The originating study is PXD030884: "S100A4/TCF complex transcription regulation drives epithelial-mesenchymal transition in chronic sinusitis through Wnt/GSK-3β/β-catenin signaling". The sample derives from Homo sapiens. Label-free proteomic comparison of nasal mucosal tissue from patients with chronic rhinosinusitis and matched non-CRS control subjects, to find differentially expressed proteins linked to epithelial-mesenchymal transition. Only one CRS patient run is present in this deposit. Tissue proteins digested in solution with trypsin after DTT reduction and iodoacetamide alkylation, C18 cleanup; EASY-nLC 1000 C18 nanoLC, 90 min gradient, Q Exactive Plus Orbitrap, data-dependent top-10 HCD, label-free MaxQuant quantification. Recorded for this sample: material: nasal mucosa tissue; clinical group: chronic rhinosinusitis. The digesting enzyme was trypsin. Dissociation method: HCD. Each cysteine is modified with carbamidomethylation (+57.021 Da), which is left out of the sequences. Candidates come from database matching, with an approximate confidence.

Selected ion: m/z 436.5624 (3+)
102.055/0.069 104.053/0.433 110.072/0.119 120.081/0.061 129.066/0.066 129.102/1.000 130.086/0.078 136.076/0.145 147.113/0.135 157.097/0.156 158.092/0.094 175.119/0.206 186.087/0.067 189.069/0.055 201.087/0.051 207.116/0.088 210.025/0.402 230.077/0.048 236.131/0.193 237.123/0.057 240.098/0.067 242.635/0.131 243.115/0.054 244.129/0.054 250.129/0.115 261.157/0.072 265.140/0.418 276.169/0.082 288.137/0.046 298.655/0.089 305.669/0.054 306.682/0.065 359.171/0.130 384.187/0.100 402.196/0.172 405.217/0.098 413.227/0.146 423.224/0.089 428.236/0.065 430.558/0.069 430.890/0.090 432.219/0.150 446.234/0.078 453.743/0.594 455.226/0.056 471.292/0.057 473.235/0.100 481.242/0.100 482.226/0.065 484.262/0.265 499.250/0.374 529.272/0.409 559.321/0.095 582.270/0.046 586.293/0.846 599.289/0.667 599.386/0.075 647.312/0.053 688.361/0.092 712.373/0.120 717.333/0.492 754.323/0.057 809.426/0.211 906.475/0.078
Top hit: KDGTPPIDAHTR, probability 0.99
Modifications: none | Calculated mass: 1306.6630 Da | Error: +1.8 ppm | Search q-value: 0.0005 | Neutral mass: 1306.665 Da | Stretches of unproven order: K1-D2, G3-T4
Peak annotations: [(110.072, "imm. H"), (158.092, "y1-NH3"), (175.119, "y1"), (207.116, "y3++"), (242.635, "y4++"), (244.129, "b2"), (250.129, "b5++"), (276.169, "y2"), (298.655, "b6++"), (384.187, "b4-H2O"), (402.196, "b4"), (405.217, "y7++"), (413.227, "y3"), (423.224, "internal PPID"), (430.558, "p-H2O+++"), (430.890, "p-NH3+++"), (453.743, "y8++"), (481.242, "b5-H2O"), (482.226, "b5-NH3"), (484.262, "y4"), (499.250, "b5"), (599.289, "y5"), (712.373, "y6"), (809.426, "y7"), (906.475, "y8")]